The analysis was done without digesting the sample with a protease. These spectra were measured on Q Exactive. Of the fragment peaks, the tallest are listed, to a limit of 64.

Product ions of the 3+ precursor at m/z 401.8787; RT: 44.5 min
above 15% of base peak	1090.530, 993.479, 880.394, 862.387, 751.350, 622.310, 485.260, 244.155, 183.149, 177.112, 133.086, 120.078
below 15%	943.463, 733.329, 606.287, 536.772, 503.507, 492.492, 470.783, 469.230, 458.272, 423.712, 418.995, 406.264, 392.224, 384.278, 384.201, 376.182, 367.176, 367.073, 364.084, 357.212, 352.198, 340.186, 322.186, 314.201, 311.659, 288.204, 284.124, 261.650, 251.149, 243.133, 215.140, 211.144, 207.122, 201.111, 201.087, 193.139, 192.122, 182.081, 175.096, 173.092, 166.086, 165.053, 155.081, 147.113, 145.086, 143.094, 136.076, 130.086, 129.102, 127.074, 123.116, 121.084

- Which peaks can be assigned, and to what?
  136.076 immonium Y, 166.086 y1, 183.149 a2, 211.144 b2, 215.140 int LE-CO, 243.133 int LE, 311.659 y4²⁺, 322.186 y2, 340.186 int PLE, 367.176 y5-H2O²⁺, 376.182 y5²⁺, 469.230 int PLEE, 606.287 int PLEEH, 622.310 y4, 751.350 y5, 862.387 y6-H2O, 880.394 y6, 993.479 y7, 1090.530 y8

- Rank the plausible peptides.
  LPLEEHYRF
Reliability: very strong, 99%
Other contenders: none

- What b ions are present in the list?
  b2.

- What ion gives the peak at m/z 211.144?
  m/z 211.144 is labelled b2, which refers to the first 2 residues (LP), charge 1+.

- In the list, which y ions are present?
  y1, y2, y4, y5, y6, y7 and y8.